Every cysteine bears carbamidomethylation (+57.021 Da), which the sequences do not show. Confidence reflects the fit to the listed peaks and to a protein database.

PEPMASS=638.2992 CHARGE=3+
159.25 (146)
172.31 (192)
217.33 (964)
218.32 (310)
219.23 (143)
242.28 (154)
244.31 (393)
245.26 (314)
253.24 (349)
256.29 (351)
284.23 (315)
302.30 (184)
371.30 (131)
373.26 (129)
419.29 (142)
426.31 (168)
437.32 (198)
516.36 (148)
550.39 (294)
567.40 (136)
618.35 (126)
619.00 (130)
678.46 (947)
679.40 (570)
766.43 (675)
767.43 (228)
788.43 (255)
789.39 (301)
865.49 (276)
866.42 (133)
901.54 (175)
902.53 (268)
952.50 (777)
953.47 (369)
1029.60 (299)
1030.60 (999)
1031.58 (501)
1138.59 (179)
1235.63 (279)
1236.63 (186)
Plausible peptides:
* HDPSLQPWSVSYD(-h2o)GGSAK	80%
* HDPSLQPWSVSYDGGS(-h2o)AK	5%
Peak annotations, assuming the first: 159.25 (immonium W); 253.24 (b2); 419.29 (y5); 437.32 (b4); 516.36 (y6); 550.39 (b5); 678.46 (b6); 679.40 (y7); 766.43 (y8); 767.43 (y8 M+1); 865.49 (y9); 866.42 (y9 M+1); 952.50 (y10); 953.47 (y10 M+1); 1030.60 (b9-H2O); 1031.58 (b9-H2O M+1); 1138.59 (y11); 1235.63 (y12); 1236.63 (y12 M+1)

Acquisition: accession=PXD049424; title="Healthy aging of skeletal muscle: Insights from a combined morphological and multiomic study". Sample origin: Homo sapiens. Sample conditions: material: skeletal muscle biopsy; clinical group: healthy (no neuromuscular disorder); extract: whole tissue protein lysate, tryptic digest. Digestion was done with trypsin. Acquired on Orbitrap Fusion Lumos with HCD. MS2 resolution: low (0.5 m/z tolerance).